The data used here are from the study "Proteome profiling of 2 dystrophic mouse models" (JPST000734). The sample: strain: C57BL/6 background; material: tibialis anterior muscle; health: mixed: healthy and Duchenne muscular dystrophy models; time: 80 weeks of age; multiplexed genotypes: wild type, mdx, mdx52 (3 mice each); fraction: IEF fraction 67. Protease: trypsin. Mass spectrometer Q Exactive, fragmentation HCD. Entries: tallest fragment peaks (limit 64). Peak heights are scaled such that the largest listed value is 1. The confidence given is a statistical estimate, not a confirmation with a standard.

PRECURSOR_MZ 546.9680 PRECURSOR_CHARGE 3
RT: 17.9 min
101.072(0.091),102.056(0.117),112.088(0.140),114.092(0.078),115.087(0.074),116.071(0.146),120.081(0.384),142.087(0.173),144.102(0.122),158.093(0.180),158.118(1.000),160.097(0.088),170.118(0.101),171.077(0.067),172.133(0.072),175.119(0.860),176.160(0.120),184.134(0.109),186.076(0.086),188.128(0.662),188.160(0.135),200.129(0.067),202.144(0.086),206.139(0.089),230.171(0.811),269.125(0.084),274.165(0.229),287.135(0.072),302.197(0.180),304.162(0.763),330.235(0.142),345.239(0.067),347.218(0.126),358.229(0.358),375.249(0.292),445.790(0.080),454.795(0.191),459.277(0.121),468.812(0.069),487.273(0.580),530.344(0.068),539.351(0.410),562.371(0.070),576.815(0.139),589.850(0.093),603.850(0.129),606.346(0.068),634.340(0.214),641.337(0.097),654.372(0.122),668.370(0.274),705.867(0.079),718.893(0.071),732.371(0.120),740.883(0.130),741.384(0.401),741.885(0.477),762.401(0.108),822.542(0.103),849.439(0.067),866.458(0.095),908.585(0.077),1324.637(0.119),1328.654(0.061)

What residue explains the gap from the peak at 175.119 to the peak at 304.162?
With a residue mass of 129.043, glutamate (E) matches the gap of 129.043.

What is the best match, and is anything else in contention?
(+229.16)-QEFQSK(+229.16)EER (high)

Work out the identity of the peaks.
ion	m/z
imm(Q)	101.072
imm(E)	102.056
imm(R-NH3)	112.088
imm(F)	120.081
y1-NH3	158.093
y1	175.119
cleaved tag	230.171
y2-NH3	287.135
y2	304.162
a1	330.235
b1	358.229
a2	459.277
b2	487.273
y7(2+)	576.815
b6(2+)	603.850
a3	606.346
b3	634.340
y8(2+)	641.337
b7(2+)	668.370
b4	762.401
b5	849.439